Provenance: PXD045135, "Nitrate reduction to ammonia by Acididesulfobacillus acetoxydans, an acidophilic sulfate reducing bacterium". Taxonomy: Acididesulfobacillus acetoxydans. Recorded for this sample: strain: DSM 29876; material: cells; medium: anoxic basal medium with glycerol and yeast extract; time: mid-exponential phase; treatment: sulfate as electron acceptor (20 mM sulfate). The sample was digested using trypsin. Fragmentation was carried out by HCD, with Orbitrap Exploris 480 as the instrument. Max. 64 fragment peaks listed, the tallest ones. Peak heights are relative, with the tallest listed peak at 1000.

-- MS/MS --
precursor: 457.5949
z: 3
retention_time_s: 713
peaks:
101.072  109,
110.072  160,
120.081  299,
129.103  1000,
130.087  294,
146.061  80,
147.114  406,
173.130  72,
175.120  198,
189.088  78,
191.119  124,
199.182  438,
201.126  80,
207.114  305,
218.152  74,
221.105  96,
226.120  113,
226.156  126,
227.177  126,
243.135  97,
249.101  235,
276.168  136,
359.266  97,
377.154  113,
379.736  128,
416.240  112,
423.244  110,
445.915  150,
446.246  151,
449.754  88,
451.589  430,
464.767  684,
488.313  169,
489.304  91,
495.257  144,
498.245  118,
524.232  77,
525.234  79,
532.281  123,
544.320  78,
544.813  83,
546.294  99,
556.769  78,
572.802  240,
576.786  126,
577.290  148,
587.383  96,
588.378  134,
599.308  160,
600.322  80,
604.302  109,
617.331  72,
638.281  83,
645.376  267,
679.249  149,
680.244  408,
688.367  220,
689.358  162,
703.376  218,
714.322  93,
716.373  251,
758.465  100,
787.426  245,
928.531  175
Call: LLSEPKVQAETR (near certain)
Modifications: none; Calculated monoisotopic mass: 1369.7565 Da; Precursor mass error: +4.6 ppm; Explained intensity: 26%; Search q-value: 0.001; Residues whose order the peaks leave open: S3-E4, Q8-E10
Interpreted peaks: 101.072: Imm-Q, 175.120: y1, 199.182: a2, 227.177: b2, 276.168: y2, 416.240: y7²⁺, 451.589: parent-H2O³⁺, 464.767: y8²⁺, 572.802: y10²⁺, 604.302: y5, 703.376: y6, 928.531: y8